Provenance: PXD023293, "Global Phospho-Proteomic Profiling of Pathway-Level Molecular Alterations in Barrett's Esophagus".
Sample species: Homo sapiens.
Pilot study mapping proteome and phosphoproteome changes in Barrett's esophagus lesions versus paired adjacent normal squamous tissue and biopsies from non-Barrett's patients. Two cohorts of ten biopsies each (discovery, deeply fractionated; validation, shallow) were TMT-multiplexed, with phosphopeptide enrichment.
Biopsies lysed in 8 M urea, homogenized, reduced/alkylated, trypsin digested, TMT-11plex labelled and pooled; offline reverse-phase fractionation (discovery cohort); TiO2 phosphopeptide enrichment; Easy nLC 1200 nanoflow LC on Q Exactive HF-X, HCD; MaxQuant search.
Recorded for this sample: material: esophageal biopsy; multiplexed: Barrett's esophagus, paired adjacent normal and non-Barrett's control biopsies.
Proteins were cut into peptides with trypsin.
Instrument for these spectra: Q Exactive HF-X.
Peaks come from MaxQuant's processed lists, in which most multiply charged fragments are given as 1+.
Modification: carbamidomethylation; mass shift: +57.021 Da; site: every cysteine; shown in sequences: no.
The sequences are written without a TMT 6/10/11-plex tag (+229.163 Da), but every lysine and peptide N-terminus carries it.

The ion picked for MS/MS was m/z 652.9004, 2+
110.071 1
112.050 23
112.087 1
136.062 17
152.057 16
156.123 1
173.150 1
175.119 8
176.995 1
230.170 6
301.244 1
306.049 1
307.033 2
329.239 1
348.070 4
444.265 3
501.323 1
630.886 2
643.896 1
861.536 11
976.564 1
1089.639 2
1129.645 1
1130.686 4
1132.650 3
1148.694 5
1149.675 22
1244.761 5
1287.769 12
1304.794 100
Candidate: VDKTVER
Conf.: high
Modifications: only the fixed ones
Elemental formula: C51[13C]8H103N13[15N]2O17
Precursor error: -0.2 ppm
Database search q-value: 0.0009
Taxon: Homo sapiens
Precursor neutral mass: 1303.786 Da
Residues whose order the peaks leave open: K3-V5
What each peak is: R-NH3 immonium (112.09) | y1 (175.12) | whole tag (230.17) | a1 (301.24) | b1 (329.24) | b2 (444.27) | b5^2+ (501.32) | p-H2O^2+ (643.90) | y5 (861.54) | y6 (976.56) | b6 (1130.69) | p (1304.79)